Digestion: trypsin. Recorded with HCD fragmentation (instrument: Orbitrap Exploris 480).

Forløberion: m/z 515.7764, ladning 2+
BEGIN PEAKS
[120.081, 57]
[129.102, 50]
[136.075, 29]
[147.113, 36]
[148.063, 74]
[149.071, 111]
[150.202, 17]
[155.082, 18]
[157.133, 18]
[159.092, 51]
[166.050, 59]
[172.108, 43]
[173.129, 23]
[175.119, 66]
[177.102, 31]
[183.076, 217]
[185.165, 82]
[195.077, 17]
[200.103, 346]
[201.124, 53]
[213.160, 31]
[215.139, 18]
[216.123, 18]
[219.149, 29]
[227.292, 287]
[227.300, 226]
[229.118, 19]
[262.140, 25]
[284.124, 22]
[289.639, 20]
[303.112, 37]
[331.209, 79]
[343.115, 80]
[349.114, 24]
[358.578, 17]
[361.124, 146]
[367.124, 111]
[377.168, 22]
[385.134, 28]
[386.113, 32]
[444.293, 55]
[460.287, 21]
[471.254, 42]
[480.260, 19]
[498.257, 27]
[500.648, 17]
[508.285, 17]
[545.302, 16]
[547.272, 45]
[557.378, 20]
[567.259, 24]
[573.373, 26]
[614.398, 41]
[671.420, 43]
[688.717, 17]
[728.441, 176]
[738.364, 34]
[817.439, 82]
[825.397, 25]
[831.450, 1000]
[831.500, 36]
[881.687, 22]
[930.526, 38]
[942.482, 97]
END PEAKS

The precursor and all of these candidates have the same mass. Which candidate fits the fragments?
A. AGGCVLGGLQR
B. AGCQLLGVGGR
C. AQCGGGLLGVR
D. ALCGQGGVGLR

C - AQCGGGLLGVR.

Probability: 0.99
Marked peaks:
mz,ion
831.450,y9
200.103,b2
183.076,b2-NH3
728.441,y8
942.482,y10-NH3
331.209,y3
175.119,y1
444.293,y4
671.420,y7
172.108,a2
614.398,y6
303.112,b3
557.378,y5
480.260,y10 2+